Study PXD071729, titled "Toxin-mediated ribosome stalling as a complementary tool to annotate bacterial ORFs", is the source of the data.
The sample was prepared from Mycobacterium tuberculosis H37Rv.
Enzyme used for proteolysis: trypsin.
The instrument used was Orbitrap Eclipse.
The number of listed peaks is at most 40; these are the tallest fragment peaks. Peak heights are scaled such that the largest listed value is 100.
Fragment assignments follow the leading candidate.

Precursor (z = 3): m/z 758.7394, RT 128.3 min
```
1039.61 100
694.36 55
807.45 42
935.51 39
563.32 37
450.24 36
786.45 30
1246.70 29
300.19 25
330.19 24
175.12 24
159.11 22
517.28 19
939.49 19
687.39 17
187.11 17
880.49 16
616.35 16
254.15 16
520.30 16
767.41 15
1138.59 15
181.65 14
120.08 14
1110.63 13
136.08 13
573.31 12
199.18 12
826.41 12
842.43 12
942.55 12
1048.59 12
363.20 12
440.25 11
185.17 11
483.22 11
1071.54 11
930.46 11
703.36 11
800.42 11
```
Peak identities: 694.36 (y6), 807.45 (y7), 935.51 (y8), 563.32 (y5), 450.24 (y4), 1246.70 (y11), 300.19 (b3), 175.12 (y1), 159.11 (a2), 187.11 (b2), 1048.59 (y9), 363.20 (y3), 440.25 (int PTLQ), 800.42 (b8)
Proposed peptides:
1. SVIIDGNTLDPTLQLMLSTSR, 99%
Modifications: none; Formula: C97H168N26O34S; Mass error: +1.2 ppm; Bonds covered: 12 of 20; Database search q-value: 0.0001; Species: Mycobacterium tuberculosis; Observed mass: 2273.196 Da; Residues whose order the peaks leave open: S1-V2, I4-T8, L9-D10, P11-T12, T19-S20
Probably mixed in: TAPVEGGDVLLLAPGVVAVGVGER, charge 3, m/z 759.09; its peaks: 517.28 (y5), 616.35 (y6), 687.39 (y7), 786.45 (y8), 826.41 (b9), 939.49 (b10), 942.55 (y10), 1039.61 (y11), 1110.63 (y12)